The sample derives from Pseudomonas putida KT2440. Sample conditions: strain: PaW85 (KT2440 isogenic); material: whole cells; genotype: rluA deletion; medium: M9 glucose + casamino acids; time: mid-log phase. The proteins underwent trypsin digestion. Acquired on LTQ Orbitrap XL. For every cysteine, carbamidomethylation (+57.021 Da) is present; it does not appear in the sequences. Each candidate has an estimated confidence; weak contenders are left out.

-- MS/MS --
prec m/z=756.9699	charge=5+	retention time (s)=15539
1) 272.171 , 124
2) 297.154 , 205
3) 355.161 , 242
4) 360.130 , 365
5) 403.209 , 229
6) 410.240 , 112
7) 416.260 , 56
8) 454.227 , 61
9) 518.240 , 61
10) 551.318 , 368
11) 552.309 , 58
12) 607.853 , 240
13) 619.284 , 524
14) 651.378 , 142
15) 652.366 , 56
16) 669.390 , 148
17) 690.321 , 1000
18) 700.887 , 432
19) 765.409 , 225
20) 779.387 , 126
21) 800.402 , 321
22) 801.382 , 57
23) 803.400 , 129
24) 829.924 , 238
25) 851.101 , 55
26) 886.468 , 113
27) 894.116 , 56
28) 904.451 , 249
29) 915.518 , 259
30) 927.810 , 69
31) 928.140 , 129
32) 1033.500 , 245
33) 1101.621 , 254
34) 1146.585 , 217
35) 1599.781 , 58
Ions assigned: 416.260: y4, 915.518: y8, 1101.621: y10, 551.318: y10^2, 607.853: y11^2, 700.887: y13^2, 765.409: y14^2, 829.924: y15^2, 886.468: y16^2, 360.130: b3
Peptide: NNMVEAAAEATEELMNKYLEEGELSVEEIKAGLR
P(correct): 90%
Runners-up: none close
PTMs: none; Molecular formula: C160H262N42O59S2; Calculated mass: 3779.8234 Da; Precursor error: -2.7 ppm; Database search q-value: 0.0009; Protein match: Elongation factor G 1 (fusA, Q88QN8); Position in protein: 220-253